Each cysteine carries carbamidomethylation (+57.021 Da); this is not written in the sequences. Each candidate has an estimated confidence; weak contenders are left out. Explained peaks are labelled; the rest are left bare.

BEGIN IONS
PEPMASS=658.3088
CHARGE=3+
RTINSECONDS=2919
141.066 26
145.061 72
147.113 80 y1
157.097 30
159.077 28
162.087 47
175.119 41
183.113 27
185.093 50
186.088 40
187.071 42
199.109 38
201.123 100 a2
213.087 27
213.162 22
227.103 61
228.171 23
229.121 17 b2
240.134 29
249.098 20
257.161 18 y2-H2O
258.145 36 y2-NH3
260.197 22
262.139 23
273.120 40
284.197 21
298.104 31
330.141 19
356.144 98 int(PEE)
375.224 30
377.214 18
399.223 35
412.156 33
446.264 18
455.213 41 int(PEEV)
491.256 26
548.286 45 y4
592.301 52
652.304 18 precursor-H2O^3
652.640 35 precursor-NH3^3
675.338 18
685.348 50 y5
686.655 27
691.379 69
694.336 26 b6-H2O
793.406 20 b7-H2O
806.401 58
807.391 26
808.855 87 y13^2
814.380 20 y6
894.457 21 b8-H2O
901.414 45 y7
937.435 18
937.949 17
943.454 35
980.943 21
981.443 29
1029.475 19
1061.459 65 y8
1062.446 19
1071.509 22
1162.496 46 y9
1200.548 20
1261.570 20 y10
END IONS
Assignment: EVKPEEVTCSEHCLQK 99%
Calculated mass: 1971.9030 Da
Mass error: +0.8 ppm
Matched intensity: 39%
Backbone bonds with an ion: 10 of 15
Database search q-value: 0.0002
Protein match: Mitochondrial import inner membrane translocase subunit Tim9 (Timm9, Q9WV97)
Precursor neutral mass: 1971.905 Da
Probably co-isolated: SGQGEDPSSDDLDKEQHDVTNTTR/4 at m/z 658.54, with b2 145.061, y1 175.119, b3 273.120, b4 330.141, y3 377.214, y4 491.256, y5 592.301, y7 806.401, y8 943.454

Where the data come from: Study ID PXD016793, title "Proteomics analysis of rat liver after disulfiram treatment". The biological material was derived from Rattus norvegicus. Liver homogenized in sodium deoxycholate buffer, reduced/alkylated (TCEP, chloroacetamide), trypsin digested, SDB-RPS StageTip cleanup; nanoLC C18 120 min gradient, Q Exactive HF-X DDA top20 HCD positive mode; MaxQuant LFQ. Sample conditions: strain: Sprague-Dawley; material: liver; treatment: none (standard diet alone); dose: 0 mg/kg body weight; medium: standard diet; time: 12 weeks. Peptides were generated by digestion with trypsin. Acquired with HCD fragmentation.